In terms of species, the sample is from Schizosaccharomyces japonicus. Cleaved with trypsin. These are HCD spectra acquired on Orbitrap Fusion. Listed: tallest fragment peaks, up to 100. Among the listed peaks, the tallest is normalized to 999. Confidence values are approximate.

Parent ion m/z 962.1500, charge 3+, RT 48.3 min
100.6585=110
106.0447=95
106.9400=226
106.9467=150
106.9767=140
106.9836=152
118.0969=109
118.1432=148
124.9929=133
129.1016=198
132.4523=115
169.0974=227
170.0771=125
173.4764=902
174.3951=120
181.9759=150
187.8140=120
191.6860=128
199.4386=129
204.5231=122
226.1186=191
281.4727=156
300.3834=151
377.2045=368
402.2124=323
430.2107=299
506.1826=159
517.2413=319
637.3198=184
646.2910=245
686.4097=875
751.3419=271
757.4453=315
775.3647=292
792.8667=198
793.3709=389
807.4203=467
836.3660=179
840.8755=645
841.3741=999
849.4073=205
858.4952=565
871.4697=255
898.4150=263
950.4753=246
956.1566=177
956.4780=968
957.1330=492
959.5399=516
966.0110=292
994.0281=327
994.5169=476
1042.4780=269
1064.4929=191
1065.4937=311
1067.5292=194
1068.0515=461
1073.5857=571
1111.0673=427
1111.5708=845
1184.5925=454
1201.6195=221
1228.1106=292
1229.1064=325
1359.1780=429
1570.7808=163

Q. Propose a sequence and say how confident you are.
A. PAGGFSFSFGSTKPTDVQNTTAPLVTEK [confident]

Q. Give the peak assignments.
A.
377.2045 y3
686.4097 y6
757.4453 y7
858.4952 y8
959.5399 y9
1073.5857 y10
1201.6195 y11
807.4203 y15^2
871.4697 y16^2
994.0281 y19^2
1111.0673 y21^2
1184.5925 y22^2
1228.1106 y23^2
169.0974 b2
226.1186 b3
430.2107 b5
517.2413 b6
751.3419 b8
898.4150 b9
1042.4780 b11
792.8667 b16^2
1064.4929 b21^2
129.1016 y1-H2O
646.2910 b7-H2O
402.2124 a5
956.1566 p-H2O^3
956.4780 p-NH3^3
1111.5708 y21^2 M+1

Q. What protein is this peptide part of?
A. Nucleoporin Nup124 (nup124, B6K2T1), residues 648 to 675.